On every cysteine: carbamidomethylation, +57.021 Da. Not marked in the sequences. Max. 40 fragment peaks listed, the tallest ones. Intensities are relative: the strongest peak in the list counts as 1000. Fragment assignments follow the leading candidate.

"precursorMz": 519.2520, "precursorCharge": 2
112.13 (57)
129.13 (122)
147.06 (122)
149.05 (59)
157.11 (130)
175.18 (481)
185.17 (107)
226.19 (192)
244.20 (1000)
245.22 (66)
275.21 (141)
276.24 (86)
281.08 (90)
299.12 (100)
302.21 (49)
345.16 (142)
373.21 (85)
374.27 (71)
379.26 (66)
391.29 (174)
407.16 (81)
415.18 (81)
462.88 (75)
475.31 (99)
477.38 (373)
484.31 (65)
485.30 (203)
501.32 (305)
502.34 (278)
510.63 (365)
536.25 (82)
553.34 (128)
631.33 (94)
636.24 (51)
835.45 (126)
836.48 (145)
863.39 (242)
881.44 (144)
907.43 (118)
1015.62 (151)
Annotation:
175.18  y1 +R
374.27  y3 +AQ
502.34  y4 +Q
631.33  y5 +E
462.88  y8++ +AAE[+21.9819]
185.17  b2 +LA
407.16  b4 +AE[+21.9819]
536.25  b5 +E
863.39  b8 +QAQ
484.31  y4-H2O
485.30  y4-NH3
836.48  y7-NH3
907.43  y8-NH3
379.26  a4
636.24  a6
157.11  y1-H2O or a2
835.45  y7-H2O or a8
510.63  precursor-H2O++
Top hit: LAAEEQAQR + a sodium ion in place of a proton (+21.982 Da) (site open)
Confidence: 90%
Observed mass: 1036.489 Da

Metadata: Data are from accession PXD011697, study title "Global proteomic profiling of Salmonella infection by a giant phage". Conditions of this sample: organism: Salmonella enterica serovar Typhimurium; material: cells; medium: M9CA medium with glucose. The proteins had been digested by trypsin. Instrument = Orbitrap Fusion Lumos. MS2 resolution: low (0.5 m/z tolerance).